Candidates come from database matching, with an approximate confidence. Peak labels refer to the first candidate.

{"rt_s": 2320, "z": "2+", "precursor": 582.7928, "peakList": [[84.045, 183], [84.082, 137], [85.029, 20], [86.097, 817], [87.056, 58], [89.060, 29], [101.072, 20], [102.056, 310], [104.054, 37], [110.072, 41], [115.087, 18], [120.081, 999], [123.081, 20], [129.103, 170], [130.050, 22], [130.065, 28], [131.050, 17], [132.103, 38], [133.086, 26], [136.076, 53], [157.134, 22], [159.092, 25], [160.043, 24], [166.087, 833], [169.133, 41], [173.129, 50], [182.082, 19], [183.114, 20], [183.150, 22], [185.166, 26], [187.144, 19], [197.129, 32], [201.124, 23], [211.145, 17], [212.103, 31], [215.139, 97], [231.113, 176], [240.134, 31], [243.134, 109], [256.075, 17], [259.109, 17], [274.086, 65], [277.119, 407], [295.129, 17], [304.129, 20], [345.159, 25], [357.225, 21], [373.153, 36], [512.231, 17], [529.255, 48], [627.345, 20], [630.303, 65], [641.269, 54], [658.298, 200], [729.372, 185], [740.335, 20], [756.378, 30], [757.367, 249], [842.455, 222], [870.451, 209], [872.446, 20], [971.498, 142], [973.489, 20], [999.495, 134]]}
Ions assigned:
y1 166.087
y2 295.129
b1 160.043
b2 274.086
b3 373.153
b4 529.255
b5 658.298
b6 757.367
b7 870.451
b8 999.495
y2-H2O 277.119
b2-H2O 256.075
b4-NH3 512.231
b5-NH3 641.269
b6-NH3 740.335
a3 345.159
a5 630.303
a6 729.372
a7 842.455
a8 971.498
LE-CO internal 215.139
LE internal 243.134
imm. E-H2O 84.045
imm. L/I 86.097
imm. N 87.056
imm. E 102.056
imm. M 104.054
imm. F 120.081
Match: (+27.99)-MNVREVLEF 90%
Molecular formula: C51H81N13O16S
Mass error: +5.6 ppm
Share of listed intensity explained: 81%
Backbone bonds with an ion: 8 of 8
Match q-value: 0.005
From protein: Glutamine synthetase (glnA, A0A0K2G9R8)
Observed mass: 1163.571 Da
Stretches of unproven order: none

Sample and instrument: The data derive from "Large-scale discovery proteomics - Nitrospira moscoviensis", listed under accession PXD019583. The sample derives from Nitrospira moscoviensis. Sample conditions: strain: M-1; genome: NZ_CP011801.1; material: cells; medium: NOB mineral salts medium with nitrite; setting: membrane bioreactor, steady state; extract: membrane protein fraction (DDM solubilised). Enzymatic digestion was performed using chymotrypsin. Which instrument? Q Exactive.